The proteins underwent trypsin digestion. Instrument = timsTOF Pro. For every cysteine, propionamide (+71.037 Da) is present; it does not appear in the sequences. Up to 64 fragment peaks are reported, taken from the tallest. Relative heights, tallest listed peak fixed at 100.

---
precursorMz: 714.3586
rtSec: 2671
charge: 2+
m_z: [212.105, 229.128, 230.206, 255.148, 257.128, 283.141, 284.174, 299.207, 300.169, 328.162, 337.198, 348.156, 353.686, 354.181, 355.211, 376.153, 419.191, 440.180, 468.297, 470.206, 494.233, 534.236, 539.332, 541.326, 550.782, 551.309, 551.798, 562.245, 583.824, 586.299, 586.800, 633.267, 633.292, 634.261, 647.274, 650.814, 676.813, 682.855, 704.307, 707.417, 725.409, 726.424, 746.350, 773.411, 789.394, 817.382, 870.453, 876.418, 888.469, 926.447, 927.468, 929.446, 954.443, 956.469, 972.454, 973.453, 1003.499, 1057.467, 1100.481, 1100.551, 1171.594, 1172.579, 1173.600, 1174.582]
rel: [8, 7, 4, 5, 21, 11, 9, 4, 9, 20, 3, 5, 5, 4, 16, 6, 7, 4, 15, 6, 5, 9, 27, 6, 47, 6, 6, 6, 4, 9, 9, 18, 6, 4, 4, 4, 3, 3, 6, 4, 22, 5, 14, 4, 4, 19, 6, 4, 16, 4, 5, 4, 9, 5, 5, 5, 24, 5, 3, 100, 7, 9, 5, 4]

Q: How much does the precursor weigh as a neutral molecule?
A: Neutral mass: 1426.703 Da; formula: (m/z − 1.00728) × 2.

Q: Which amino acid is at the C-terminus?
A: Residue: lysine (K).

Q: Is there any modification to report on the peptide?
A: No, nothing to report.

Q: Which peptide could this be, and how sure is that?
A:
#1 AGGAAPDYWALAHK (confidence 99%)

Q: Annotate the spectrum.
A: 284.174 = y2, 355.211 = y3, 468.297 = y4, 539.332 = y5, 725.409 = y6, 888.469 = y7, 1003.499 = y8, 1100.551 = y9, 550.782 = y9 2+, 1171.594 = y10, 586.299 = y10 2+, 257.128 = b4, 328.162 = b5, 337.198 = y3-H2O, 229.128 = a4, 300.169 = a5, 376.153 = int(PDY), 633.267 = int(PDYWA), 746.350 = int(PDYWAL), 586.800 = y10 2+ M+1

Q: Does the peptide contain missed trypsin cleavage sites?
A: None.

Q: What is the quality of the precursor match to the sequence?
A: The expected m/z is 714.3570, making the error +2.3 ppm.

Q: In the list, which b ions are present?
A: b4 and b5.

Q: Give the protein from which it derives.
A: IQ motif and SEC7 domain-containing protein 1 (IQSEC1, Q6DN90), residues 336 to 349.